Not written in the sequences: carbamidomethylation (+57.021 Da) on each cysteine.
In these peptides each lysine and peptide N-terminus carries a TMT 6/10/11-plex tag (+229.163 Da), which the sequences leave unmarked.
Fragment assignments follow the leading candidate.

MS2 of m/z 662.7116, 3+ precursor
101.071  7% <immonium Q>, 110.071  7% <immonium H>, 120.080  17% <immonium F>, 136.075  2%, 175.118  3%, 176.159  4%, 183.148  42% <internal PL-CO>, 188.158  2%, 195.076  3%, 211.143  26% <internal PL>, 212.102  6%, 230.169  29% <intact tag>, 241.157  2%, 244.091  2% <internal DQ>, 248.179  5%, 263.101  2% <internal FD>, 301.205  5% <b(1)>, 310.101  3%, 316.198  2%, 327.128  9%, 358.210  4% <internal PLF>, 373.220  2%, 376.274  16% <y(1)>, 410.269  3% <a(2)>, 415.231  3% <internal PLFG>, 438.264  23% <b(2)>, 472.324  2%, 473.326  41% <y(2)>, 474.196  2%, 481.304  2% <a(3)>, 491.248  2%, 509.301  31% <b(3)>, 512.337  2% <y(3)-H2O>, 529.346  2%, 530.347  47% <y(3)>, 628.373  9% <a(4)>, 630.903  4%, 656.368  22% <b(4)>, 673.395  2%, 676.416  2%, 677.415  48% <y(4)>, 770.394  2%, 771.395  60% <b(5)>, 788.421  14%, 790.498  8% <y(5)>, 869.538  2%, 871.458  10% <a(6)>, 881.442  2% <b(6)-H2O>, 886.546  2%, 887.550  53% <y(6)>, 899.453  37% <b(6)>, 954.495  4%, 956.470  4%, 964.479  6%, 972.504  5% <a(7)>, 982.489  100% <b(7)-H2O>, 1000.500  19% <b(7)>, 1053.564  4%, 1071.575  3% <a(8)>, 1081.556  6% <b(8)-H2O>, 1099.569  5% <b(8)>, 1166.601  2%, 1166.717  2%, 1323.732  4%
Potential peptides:
#1 AHAFDQTVPLFGPK (0.99)
Precursor error: -0.5 ppm; Share of listed intensity explained: 87%; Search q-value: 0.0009; Source protein: Uncharacterized protein (NEMVEDRAFT_v1g200105, A7RPE6); Organism: Nematostella vectensis

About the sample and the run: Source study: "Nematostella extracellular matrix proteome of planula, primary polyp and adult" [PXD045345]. Biological source: Nematostella vectensis. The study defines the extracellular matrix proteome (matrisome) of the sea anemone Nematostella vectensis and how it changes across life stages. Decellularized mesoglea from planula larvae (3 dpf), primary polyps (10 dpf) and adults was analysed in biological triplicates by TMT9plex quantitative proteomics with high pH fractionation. Sample details: material: decellularized mesoglea (extracellular matrix). Digestion enzyme: trypsin. Analysis was carried out on Q Exactive.